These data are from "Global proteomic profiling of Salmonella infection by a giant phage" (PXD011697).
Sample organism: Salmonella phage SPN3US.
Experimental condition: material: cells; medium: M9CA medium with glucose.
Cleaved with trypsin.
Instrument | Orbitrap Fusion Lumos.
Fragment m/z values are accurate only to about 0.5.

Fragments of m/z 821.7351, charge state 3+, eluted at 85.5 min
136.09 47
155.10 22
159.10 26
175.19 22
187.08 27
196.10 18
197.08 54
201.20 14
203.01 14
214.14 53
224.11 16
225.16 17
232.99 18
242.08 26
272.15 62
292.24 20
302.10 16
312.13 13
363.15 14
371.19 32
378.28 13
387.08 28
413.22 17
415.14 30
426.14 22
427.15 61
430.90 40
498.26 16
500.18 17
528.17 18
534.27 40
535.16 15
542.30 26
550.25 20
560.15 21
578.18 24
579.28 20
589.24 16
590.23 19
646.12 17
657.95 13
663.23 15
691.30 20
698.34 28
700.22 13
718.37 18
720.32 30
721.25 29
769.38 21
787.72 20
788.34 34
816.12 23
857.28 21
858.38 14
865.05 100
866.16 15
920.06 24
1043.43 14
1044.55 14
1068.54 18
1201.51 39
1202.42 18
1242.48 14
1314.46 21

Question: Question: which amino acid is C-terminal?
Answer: R, arginine.

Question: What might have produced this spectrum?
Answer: QLSDYQPGPYIGTWHWYVPR [0.99]

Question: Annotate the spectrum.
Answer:
* 175.19 = y(1)
* 272.15 = y(2)
* 371.19 = y(3)
* 534.27 = y(4)
* 720.32 = y(5)
* 857.28 = y(6)
* 1043.43 = y(7)
* 1201.51 = y(9)
* 657.95 = y(10)++
* 788.34 = y(12)++
* 865.05 = y(14)++
* 242.08 = b(2)
* 920.06 = y(15)-H2O++
* 224.11 = b(2)-H2O
* 225.16 = b(2)-NH3
* 312.13 = b(3)-NH3
* 426.14 = b(4)-H2O
* 427.15 = b(4)-NH3
* 589.24 = b(5)-H2O
* 590.23 = b(5)-NH3
* 214.14 = a(2)
* 136.09 = imm Y
* 159.10 = imm W
* 535.16 = y(4) M+1
* 858.38 = y(6) M+1
* 1202.42 = y(9) M+1

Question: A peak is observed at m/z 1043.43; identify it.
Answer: The annotation at m/z 1043.43 is y(7), which stands for the last 7 residues (WHWYVPR), charge 1+.

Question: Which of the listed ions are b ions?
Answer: b2.